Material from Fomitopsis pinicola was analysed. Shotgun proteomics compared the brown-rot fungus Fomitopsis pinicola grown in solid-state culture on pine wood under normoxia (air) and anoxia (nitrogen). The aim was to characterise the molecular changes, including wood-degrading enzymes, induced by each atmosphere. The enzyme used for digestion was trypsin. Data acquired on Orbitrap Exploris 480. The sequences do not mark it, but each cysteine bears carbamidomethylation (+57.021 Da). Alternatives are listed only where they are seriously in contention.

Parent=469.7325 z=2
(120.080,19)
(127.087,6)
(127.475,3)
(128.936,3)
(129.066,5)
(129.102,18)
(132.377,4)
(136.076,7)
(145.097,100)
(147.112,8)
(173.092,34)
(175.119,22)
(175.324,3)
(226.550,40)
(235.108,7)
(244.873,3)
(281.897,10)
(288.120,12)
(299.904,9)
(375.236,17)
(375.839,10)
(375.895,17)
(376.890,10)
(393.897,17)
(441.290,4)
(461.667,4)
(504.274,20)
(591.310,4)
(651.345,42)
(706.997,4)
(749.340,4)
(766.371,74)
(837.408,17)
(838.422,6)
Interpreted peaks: imm. F = 120.080, a2 = 145.097, b2 = 173.092, y1 = 175.119, b3 = 288.120, y3 = 375.236, y4 = 504.274, y5 = 651.345, y6-17 = 749.340, y6 = 766.371, y7 = 837.408
Candidate: TADFETVR (confident, 99%)
Mods: none
Calculated monoisotopic mass: 937.4505 Da
Precursor mass error: -0.1 ppm
Cleavages seen: 6 of 7
Precursor neutral mass: 937.450 Da
Residues the ladder does not order: T6-V7